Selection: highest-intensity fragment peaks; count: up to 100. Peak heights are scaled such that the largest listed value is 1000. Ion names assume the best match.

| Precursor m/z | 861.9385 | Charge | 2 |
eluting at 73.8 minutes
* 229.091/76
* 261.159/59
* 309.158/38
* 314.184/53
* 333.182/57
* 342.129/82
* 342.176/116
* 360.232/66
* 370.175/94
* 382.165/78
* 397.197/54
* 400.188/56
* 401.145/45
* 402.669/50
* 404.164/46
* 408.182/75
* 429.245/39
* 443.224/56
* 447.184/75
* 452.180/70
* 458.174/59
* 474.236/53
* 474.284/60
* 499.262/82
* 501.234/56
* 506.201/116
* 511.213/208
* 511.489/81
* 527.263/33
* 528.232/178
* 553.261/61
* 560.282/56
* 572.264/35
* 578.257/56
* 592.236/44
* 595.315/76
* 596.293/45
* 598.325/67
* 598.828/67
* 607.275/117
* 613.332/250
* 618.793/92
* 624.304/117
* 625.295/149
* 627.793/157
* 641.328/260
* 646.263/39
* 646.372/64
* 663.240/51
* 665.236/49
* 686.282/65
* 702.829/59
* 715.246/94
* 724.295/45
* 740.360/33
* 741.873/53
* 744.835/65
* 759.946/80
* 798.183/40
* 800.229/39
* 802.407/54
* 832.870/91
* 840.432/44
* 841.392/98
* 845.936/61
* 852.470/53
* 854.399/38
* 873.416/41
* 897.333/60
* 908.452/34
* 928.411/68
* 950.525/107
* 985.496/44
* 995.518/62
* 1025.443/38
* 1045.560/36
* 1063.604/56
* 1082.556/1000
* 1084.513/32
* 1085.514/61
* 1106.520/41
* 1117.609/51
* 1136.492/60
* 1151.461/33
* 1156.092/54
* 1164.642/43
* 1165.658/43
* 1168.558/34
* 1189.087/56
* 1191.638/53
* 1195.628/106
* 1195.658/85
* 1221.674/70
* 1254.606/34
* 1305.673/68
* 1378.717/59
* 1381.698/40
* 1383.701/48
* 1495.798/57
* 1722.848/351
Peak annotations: 572.264: y4; 985.496: y8; 1082.556: y9; 1195.628: y10; 598.325: y10++; 1381.698: y12; 229.091: b2; 342.176: b3; 528.232: b5; 641.328: b6; 854.399: y7-H2O; 382.165: b4-NH3; 511.213: b5-NH3; 624.304: b6-NH3; 314.184: a3; 613.332: a6; 598.828: y10++ iso1
Candidates, best first: {"NNIGELPLTAQDYFK": 0.65}
Neutral mass: 1721.862 Da

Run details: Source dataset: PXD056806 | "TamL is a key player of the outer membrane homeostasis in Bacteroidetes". Sample source (organism): Flavobacterium johnsoniae. The sample: medium: CYE medium. The proteins underwent trypsin digestion. The instrument was timsTOF Pro.